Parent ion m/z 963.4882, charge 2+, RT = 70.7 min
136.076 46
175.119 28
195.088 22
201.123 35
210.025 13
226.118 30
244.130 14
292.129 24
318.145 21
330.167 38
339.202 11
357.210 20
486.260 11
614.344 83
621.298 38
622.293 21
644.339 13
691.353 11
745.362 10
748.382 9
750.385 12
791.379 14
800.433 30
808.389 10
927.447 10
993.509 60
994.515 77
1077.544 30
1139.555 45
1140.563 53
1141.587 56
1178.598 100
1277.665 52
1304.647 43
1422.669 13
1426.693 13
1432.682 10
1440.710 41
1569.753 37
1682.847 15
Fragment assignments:
- 136.076: immonium Y
- 175.119: y1
- 201.123: internal VT
- 226.118: b2-H2O
- 244.130: b2
- 339.202: b3-H2O
- 357.210: b3
- 486.260: b4
- 614.344: y5
- 748.382: b6
- 800.433: y7
- 1077.544: y9
- 1178.598: y10
- 1277.665: y11
- 1440.710: y12
- 1569.753: y13
- 1682.847: y14
Top candidate: DKLEYVTNYSVPVGWR (0.99)
Modifications: none; Formula: C89H132N22O26; Calculated monoisotopic mass: 1924.9683 Da; Error: -3.4 ppm; Bond coverage: 9 of 15; Precursor neutral mass: 1924.962 Da; Order not shown by the fragments: D1-K2, N8-Y9, S10-V11, P12-W15

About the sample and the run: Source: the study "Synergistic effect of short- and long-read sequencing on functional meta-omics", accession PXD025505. Sample conditions: organism: human gut metagenome; material: feces; clinical group: healthy; extract: protein fraction from sequential DNA/RNA/protein extraction, in-gel tryptic digest. The digesting enzyme was trypsin. Which instrument? Q Exactive HF.